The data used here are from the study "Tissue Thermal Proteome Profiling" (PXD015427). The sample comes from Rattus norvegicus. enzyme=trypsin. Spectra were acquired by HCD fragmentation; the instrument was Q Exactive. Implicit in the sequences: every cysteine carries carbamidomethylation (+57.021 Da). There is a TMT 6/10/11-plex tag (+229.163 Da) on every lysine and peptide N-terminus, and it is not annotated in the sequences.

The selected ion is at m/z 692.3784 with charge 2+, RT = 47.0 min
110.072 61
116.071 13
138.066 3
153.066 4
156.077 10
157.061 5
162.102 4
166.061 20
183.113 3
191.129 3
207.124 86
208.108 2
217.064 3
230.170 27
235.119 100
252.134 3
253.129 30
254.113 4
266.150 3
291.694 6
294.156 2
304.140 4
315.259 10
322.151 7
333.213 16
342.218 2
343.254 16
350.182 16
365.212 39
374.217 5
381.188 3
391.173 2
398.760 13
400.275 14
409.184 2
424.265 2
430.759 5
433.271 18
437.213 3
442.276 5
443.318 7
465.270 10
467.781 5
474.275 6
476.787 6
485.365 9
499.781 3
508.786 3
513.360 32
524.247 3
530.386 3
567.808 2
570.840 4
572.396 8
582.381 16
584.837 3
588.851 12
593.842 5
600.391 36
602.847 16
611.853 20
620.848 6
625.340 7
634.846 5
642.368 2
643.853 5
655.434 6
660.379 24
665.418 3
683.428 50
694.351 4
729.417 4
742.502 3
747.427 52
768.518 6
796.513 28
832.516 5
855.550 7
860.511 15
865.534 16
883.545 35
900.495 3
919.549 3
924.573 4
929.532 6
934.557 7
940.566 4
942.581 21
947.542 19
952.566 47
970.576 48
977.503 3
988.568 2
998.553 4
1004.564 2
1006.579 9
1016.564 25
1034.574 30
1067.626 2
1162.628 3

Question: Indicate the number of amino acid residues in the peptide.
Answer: Its length is 11 residues.

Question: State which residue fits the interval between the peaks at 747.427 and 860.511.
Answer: The spacing of 113.084 matches leucine or isoleucine (L/I), whose residue mass is 113.084.

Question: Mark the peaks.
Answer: imm H = 110.072, y1 = 116.071, cleaved tag = 230.170, y2-H2O = 235.119, y2 = 253.129, internal SPH-H2O = 304.140, a1 = 315.259, internal SPH = 322.151, b1 = 343.254, y3 = 350.182, b2 = 400.275, internal SSPH = 409.184, y4 = 437.213, a3 = 485.365, b3 = 513.360, y5 = 524.247, a4 = 572.396, b4-H2O = 582.381, b4 = 600.391, b10^2 = 634.846, precursor-CH4SO^2 = 660.379, b5-CH4SO = 683.428, b5-H2O = 729.417, b5 = 747.427, b6-CH4SO = 796.513, a6 = 832.516, b6 = 860.511, b7-CH4SO = 883.545, a7 = 919.549, b7-H2O = 929.532, b7 = 947.542, b8-CH4SO = 970.576, y10-CH4SO = 977.503, a8 = 1006.579, b8-H2O = 1016.564, b8 = 1034.574, b9-CH4SO = 1067.626

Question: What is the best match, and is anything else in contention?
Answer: LGLSM[Oxidation]LSSPHP 99%

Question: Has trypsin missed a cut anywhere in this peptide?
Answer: The peptide contains none.

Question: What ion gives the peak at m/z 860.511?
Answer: It is b6 at m/z 860.511: the first 6 residues (LGLSML), charge 1+.

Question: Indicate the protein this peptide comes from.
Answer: Transmembrane protein 14C (Tmem14c, F7FLK4), residues 104 to 114.